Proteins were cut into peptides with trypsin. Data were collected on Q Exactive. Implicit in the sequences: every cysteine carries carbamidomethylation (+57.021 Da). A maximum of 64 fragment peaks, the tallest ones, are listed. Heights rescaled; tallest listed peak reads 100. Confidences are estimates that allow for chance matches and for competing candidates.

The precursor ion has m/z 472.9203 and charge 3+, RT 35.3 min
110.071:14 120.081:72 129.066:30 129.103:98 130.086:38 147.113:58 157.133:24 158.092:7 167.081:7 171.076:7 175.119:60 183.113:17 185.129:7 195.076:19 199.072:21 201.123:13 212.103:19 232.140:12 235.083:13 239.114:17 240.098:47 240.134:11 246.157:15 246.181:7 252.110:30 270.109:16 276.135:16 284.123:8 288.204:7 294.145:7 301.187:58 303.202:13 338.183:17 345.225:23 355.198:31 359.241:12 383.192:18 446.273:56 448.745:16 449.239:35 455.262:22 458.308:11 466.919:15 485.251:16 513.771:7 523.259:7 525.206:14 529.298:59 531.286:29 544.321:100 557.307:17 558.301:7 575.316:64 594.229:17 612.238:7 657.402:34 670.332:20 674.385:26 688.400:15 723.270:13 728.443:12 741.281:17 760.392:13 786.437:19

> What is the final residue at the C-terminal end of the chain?
Lysine (K)

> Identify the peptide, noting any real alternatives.
QQVFQEKPEGVK
Match probability: 0.99

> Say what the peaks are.
| m/z | ion |
|---|---|
| 129.103 | y1-H2O |
| 120.081 | imm(F) |
| 529.298 | y5 |
| 147.113 | y1 |
| 240.098 | b2-NH3 |
| 130.086 | y1-NH3 |
| 449.239 | y8-NH3++ |
| 355.198 | EKP internal |
| 531.286 | y9++ |
| 786.437 | y7 |
| 383.192 | PEGV internal |
| 338.183 | b3-H2O |
| 239.114 | b2-H2O |
| 485.251 | b4-H2O |
| 448.745 | y8-H2O++ |
| 466.919 | precursor-H2O+++ |
| 303.202 | y3 |
| 284.123 | PEG internal |
| 246.181 | y2 |
Probably co-isolated: NHTGDSEVESALR [z=3] - y1 175.119, b2 252.110, y2 288.204, y3 359.241, y4 446.273, b5 525.206, y5 575.316, b6 612.238, y6 674.385, b7 741.281